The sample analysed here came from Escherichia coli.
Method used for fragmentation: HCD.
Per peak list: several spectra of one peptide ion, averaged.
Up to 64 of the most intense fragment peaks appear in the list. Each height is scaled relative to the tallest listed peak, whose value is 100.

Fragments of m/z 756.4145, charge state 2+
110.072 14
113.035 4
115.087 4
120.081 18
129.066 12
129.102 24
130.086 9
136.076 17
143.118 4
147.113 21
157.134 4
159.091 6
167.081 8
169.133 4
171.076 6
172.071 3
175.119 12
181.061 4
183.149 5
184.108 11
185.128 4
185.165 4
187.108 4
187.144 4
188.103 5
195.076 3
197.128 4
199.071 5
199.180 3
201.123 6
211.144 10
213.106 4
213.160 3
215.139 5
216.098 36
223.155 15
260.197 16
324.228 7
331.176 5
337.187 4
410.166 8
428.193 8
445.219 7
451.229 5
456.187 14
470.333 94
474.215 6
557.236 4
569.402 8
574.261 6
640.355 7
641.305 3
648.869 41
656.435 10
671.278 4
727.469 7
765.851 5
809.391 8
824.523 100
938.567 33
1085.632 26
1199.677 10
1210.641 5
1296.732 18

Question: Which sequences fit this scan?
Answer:
  TNPNFNPASVPLLK (almost certain)

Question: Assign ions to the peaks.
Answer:
m/z 120.08: immonium F
m/z 129.10: y1-18
m/z 130.09: y1-17
m/z 147.11: y1
m/z 169.13: int. VP-28
m/z 183.15: int. PL-28
m/z 187.11: int. SV
m/z 188.10: a2
m/z 197.13: int. VP
m/z 199.07: b2-17
m/z 211.14: int. PL
m/z 216.10: b2
m/z 260.20: y2
m/z 324.23: int. PLL
m/z 410.17: b4-17
m/z 470.33: y4
m/z 557.24: b5-17
m/z 569.40: y5
m/z 574.26: b5
m/z 640.36: y12-17^2
m/z 641.31: int. PNFNPA
m/z 648.87: y12^2
m/z 656.44: y6
m/z 671.28: b6-17
m/z 727.47: y7
m/z 824.52: y8
m/z 938.57: y9
m/z 1085.63: y10
m/z 1199.68: y11
m/z 1296.73: y12

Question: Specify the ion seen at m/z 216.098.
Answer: That's b2 at m/z 216.098, in other words the first 2 residues (TN), charge 1+.

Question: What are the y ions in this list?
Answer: y1, y2, y4, y5, y6, y7, y8, y9, y10, y11 and y12.

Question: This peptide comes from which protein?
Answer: Cytochrome c-type protein NrfB (nrfB, P0ABL1), residues 172 to 185.